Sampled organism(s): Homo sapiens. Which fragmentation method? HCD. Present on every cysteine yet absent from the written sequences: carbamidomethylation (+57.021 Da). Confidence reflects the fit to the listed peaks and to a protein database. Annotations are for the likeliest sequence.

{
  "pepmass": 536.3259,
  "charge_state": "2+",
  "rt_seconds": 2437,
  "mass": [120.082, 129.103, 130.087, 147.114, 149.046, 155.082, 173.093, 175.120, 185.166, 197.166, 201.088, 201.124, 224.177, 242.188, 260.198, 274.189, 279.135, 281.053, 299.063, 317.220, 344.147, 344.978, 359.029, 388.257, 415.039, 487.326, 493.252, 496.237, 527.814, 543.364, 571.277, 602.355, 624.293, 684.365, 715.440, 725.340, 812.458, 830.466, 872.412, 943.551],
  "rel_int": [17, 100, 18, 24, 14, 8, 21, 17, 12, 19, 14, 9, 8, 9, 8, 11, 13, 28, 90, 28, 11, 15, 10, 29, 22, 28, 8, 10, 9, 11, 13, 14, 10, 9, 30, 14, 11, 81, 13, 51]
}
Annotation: 147.11 = y1, 260.20 = y2, 317.22 = y3, 388.26 = y4, 487.33 = y5, 602.36 = y6, 715.44 = y7, 830.47 = y8, 943.55 = y9, 242.19 = b2, 812.46 = b8, 129.10 = y1-H2O, 130.09 = y1-NH3, 224.18 = b2-H2O, 527.81 = prec-NH3^2, 344.15 = DLD internal
Leading candidate: KLDLDVAGLK (almost certain)
Formula: C48H86N12O15
Share of listed intensity explained: 53%
Protein: Amine oxidase [copper-containing] 2 (AOC2, O75106)
Protein's organism: Homo sapiens
Residues whose order the peaks leave open: none